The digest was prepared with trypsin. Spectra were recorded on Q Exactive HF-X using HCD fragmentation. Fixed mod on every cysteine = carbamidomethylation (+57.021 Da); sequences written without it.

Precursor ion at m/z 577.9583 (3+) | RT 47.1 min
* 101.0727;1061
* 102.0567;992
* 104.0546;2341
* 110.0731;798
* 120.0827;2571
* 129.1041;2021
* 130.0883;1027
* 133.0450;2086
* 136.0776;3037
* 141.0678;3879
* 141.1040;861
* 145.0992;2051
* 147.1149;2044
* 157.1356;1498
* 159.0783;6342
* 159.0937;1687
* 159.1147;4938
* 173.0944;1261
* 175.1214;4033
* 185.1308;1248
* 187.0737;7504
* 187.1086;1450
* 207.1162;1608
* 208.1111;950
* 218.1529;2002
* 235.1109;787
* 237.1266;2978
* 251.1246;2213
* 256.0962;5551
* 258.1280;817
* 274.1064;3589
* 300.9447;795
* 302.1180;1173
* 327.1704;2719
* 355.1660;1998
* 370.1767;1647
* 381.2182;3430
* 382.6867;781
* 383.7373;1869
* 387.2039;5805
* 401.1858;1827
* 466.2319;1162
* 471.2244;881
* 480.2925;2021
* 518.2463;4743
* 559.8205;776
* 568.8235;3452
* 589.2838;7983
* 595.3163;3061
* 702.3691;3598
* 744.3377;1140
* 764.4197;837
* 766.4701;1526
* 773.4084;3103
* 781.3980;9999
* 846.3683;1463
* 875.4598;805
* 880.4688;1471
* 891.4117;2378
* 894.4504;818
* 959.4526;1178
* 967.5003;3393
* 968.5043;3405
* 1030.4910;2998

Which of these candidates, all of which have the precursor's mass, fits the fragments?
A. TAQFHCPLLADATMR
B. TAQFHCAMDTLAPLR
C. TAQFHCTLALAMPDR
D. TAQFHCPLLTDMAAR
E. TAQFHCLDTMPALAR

TAQFHCTLALAMPDR, labeled C. Matched b and y ions: 2 for A, 2 for B, 10 for C, 2 for D and 2 for E.

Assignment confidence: very strong, 99%
Assignments: 175.12 = y1; 387.20 = y3; 518.25 = y4; 589.28 = y5; 702.37 = y6; 773.41 = y7; 173.09 = b2; 846.37 = b7; 959.45 = b8; 1030.49 = b9; 370.18 = y3-NH3; 471.22 = b8-H2O 2+; 145.10 = a2; 101.07 = immonium Q; 104.05 = immonium M; 110.07 = immonium H; 120.08 = immonium F; 133.05 = immonium C(cam)
Probable second peptide in the scan: GESVWDVYAK/2 at m/z 577.29, with 147.11 = y1; 187.07 = b2; 218.15 = y2; 274.11 = b3; 381.22 = y3; 595.32 = y5; 781.40 = y6; 880.47 = y7; 967.50 = y8